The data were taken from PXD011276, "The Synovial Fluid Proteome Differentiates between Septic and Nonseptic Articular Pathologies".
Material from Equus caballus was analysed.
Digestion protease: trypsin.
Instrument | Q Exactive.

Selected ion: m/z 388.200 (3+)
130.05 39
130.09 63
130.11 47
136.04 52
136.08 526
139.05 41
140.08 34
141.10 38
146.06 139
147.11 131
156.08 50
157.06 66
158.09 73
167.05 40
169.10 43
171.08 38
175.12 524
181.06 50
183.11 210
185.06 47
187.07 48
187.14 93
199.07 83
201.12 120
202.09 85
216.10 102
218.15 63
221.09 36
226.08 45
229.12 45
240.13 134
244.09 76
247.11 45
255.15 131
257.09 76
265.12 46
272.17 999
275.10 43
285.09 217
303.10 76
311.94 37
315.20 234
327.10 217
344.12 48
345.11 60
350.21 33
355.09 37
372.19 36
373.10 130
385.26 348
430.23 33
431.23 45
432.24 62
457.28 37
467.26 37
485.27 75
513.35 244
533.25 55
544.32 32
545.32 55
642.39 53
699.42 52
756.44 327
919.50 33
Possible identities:
- NEYGGEKIPR (prob. 0.99)
Formula: C50H79N15O17 | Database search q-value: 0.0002 | From protein: Complement C1r subcomponent (C1R, F6Z5L1) | Precursor neutral mass: 1161.578 Da
Ions assigned:
  136.08 immonium Y
  158.09 y1-NH3+
  175.12 y1+
  187.07 internal-GE
  216.10 a2+
  221.09 internal-YG
  226.08 b2-H2O+
  244.09 b2+
  255.15 y2-NH3+
  272.17 y2+
  350.21 y6++
  372.19 internal-GGEK
  385.26 y3+
  513.35 y4+
  642.39 y5+
  699.42 y6+
  756.44 y7+
  919.50 y8+